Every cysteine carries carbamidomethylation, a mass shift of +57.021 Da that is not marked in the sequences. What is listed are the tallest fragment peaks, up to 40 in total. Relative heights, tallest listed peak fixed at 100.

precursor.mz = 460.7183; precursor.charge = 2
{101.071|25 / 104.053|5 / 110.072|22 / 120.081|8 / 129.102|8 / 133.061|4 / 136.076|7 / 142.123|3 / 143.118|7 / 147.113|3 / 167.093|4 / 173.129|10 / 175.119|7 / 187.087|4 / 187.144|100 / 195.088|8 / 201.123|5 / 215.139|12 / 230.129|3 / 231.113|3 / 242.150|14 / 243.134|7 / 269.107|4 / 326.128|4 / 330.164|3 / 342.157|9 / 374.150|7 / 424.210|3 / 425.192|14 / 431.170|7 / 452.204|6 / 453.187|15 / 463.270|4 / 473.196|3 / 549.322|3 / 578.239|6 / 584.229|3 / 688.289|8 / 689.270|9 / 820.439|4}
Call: TLQFGHMS (confidence 0.99)
Formula: C40H61N11O12S | Mass error: -0.2 ppm | Bond coverage: 4 of 7 | Precursor neutral mass: 919.422 Da
Peak identities:
ion	m/z
immonium Q	101.071
immonium M	104.053
immonium H	110.072
immonium F	120.081
int(GH-28)	167.093
a(2)	187.144
int(GH)	195.088
b(2)	215.139
int(LQ)	242.150
int(HM)	269.107
int(GHM)	326.128
int(FGH)	342.157
y(3)	374.150
y(4)	431.170
precursor-17^2	452.204
int(FGHM)	473.196
y(5)	578.239
y(6)-18	688.289
y(6)-17	689.270

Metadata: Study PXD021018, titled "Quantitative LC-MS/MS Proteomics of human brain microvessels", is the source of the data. The sample analysed here came from Homo sapiens. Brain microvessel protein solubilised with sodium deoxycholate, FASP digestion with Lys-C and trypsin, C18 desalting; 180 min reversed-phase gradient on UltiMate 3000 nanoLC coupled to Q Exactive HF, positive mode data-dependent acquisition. Conditions of this sample: material: brain microvessels; extract: tryptic peptides (FASP). Protease: trypsin. Instrument and fragmentation method: Q Exactive HF, HCD.